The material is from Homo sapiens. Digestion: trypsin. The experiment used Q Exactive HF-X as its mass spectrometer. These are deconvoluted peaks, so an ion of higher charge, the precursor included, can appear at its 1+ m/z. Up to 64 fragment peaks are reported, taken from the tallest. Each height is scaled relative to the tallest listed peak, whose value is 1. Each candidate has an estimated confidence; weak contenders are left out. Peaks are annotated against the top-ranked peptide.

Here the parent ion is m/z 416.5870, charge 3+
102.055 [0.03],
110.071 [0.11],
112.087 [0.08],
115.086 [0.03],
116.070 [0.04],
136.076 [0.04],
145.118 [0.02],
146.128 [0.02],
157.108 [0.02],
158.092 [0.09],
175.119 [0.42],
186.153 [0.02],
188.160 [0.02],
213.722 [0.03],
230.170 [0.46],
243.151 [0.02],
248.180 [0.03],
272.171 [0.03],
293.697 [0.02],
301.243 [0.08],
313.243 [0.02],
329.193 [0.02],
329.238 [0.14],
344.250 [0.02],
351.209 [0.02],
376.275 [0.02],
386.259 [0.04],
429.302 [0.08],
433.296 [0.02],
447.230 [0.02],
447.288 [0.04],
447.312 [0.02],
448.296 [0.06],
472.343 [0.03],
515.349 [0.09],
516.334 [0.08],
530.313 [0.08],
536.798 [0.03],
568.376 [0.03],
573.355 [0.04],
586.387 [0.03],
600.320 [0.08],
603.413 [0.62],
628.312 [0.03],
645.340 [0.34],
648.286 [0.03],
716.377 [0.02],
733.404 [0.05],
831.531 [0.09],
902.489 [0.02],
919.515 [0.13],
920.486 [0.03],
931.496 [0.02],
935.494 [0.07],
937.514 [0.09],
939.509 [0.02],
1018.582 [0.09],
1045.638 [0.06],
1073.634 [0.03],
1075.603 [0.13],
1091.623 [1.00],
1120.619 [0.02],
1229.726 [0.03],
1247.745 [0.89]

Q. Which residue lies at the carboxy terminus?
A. Arginine, written R.

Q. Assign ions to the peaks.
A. 112.087 = Imm-R-17, 157.108 = y1-18, 158.092 = y1-17, 175.119 = y1, 230.170 = whole tag, 293.697 = y3-17(2+), 301.243 = a1, 329.238 = b1, 351.209 = y4-17(2+), 515.349 = y2-17, 530.313 = b3, 586.387 = y3-17, 603.413 = y3, 628.312 = b4-17, 645.340 = b4, 716.377 = b5, 902.489 = y6-17, 919.515 = y6, 1045.638 = a6, 1073.634 = b6, 1247.745 = parent

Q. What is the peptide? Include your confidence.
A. [TMT6plex]-VSNDAK[TMT6plex]R (95%)

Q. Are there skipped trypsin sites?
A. The count is 1, after K6.

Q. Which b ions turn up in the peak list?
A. b1, b3, b4, b5 and b6.

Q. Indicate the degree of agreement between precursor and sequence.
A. m/z calculated: 416.5873. Resulting error: -0.6 ppm.

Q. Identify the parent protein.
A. Protein disulfide-isomerase A4 (PDIA4, P13667), residues 402 to 408.